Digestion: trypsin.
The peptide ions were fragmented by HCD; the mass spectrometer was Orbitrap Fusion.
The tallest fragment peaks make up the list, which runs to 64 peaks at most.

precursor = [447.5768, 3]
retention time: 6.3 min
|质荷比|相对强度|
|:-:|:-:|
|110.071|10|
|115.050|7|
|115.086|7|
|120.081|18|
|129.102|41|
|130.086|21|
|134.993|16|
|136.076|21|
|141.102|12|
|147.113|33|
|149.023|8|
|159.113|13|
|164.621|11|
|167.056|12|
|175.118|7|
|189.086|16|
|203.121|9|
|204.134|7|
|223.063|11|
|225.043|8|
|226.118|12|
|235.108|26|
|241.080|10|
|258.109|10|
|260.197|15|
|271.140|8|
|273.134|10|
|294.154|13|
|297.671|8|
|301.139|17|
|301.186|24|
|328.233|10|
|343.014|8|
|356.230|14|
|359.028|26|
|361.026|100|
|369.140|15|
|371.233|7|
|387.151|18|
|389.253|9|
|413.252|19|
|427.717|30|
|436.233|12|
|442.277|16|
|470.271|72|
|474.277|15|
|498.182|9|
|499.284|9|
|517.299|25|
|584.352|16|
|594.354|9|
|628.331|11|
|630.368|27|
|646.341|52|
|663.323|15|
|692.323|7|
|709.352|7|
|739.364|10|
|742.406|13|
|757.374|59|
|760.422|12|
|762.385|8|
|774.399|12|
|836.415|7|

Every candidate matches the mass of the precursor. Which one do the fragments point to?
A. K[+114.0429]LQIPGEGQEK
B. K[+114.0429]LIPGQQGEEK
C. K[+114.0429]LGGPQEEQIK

K[+114.0429]LGGPQEEQIK, choice C.

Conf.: 0.99
Identified fragments: 147.113 (y1+); 260.197 (y2+); 517.299 (y4+); 646.341 (y5+); 774.399 (y6+); 436.233 (y7++); 356.230 (b2+); 413.252 (b3+); 470.271 (b4+); 129.102 (y1-H2O+); 130.086 (y1-NH3+); 371.233 (y3-NH3+); 499.284 (y4-H2O+); 628.331 (y5-H2O+); 757.374 (y6-NH3+); 427.717 (y7-NH3++); 328.233 (a2+); 442.277 (a4+); 369.140 (internal-QEE-H2O); 387.151 (internal-QEE)